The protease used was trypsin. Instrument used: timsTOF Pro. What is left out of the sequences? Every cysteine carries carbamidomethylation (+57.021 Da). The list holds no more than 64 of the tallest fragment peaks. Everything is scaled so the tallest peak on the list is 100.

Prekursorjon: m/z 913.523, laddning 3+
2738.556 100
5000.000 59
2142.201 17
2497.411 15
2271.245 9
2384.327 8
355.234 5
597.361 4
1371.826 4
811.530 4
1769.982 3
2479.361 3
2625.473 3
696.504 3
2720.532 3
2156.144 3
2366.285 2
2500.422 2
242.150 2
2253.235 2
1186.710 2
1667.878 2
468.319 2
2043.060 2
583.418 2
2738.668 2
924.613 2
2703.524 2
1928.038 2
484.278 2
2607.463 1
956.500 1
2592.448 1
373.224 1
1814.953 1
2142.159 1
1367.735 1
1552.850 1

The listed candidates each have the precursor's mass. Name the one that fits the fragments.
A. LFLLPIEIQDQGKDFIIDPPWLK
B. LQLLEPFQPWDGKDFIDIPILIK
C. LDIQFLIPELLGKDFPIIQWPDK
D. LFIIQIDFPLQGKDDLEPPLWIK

The answer is B. Compare the matched b and y ions: 4 for A, 21 for B, 2 for C and 3 for D.

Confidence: 0.90
Peaks accounted for: 583.418 is y5 | 696.504 is y6 | 811.530 is y7 | 924.613 is y8 | 1186.710 is y10 | 1371.826 is y12 | 1769.982 is y15 | 2142.159 is y18 | 2271.245 is y19 | 2384.327 is y20 | 2497.411 is y21 | 2625.473 is y22 | 242.150 is b2 | 355.234 is b3 | 468.319 is b4 | 597.361 is b5 | 2043.060 is b17 | 2156.144 is b18 | 2366.285 is b20 | 2479.361 is b21 | 2592.448 is b22 | 2253.235 is y19-H2O | 2607.463 is y22-H2O | 484.278 is int QLLE